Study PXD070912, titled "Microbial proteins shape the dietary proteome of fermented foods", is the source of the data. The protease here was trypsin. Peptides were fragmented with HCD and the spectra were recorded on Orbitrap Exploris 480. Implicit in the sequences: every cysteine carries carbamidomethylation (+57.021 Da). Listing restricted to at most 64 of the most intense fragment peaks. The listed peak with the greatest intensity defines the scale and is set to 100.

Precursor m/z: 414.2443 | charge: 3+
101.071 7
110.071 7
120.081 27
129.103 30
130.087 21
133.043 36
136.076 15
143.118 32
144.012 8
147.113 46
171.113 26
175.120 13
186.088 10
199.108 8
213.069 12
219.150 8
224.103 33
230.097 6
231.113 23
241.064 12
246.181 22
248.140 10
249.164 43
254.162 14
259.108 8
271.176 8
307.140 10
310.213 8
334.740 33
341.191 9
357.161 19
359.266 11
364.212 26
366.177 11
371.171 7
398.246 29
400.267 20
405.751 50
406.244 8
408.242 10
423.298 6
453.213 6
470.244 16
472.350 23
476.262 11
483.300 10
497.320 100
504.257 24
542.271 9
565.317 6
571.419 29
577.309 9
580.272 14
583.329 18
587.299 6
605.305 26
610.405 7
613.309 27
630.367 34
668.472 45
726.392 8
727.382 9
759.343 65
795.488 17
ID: QFGIGGALPPKR (confidence 99%)
Molecular formula: C57H93N17O14; Calculated mass: 1239.7088 Da; Precursor error: +1.8 ppm; Bond coverage: 6 of 11; Precursor neutral mass: 1239.711 Da; Order not shown by the fragments: Q1-F2, G3-I4, G5-A7, P10-K11
Assigned peaks:
- 101.07: a1
- 120.08: imm. F
- 175.12: y1
- 186.09: internal GGA
- 248.14: a2
- 249.16: y4 2+
- 259.11: b2-NH3
- 398.25: y8 2+
- 400.27: y3
- 408.24: precursor-H2O 3+
- 483.30: y10 2+
- 497.32: y4
- 542.27: b6-H2O
- 610.41: y5
- 613.31: b7-H2O
- 726.39: b8-H2O
- 727.38: b8-NH3
- 795.49: y8